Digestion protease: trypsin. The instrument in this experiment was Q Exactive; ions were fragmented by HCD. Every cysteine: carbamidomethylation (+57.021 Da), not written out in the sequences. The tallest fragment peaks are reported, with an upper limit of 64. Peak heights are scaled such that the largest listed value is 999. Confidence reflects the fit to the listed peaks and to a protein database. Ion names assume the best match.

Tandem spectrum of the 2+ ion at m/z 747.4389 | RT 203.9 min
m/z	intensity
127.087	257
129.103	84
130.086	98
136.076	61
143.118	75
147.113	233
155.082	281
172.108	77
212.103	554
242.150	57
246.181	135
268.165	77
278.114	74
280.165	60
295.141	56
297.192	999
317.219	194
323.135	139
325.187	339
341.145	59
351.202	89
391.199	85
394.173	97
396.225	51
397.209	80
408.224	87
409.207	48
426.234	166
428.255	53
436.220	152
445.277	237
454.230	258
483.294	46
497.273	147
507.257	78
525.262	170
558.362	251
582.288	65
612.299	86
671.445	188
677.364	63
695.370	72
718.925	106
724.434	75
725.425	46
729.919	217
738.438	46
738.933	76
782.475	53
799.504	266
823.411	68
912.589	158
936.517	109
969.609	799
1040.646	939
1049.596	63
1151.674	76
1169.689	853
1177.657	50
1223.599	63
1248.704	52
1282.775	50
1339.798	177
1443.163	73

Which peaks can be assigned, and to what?
147.113 -> y1 +K, 246.181 -> y2 +V, 317.219 -> y3 +A, 445.277 -> y4 +Q, 558.362 -> y5 +L, 671.445 -> y6 +I, 799.504 -> y7 +Q, 912.589 -> y8 +L, 969.609 -> y9 +G, 1040.646 -> y10 +A, 1169.689 -> y11 +E, 1282.775 -> y12 +L, 1339.798 -> y13 +G, 718.925 -> y14++ +P, 155.082 -> b2 +GP, 212.103 -> b3 +G, 325.187 -> b4 +L, 454.230 -> b5 +E, 525.262 -> b6 +A, 582.288 -> b7 +G, 695.370 -> b8 +L, 936.517 -> b10 +QI, 1049.596 -> b11 +L, 1177.657 -> b12 +Q, 1248.704 -> b13 +A, 129.103 -> y1-H2O, 130.086 -> y1-NH3, 428.255 -> y4-NH3, 782.475 -> y7-NH3, 1151.674 -> y11-H2O, 436.220 -> b5-H2O, 507.257 -> b6-H2O, 677.364 -> b8-H2O, 127.087 -> a2, 297.192 -> a4, 426.234 -> a5, 497.273 -> a6, 738.438 -> parent-H2O++, 242.150 -> int. LQ, 268.165 -> int. PGL, 397.209 -> int. PGLE, 483.294 -> int. QILQ

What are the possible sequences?
GPGLEAGLQILQAVK (0.99)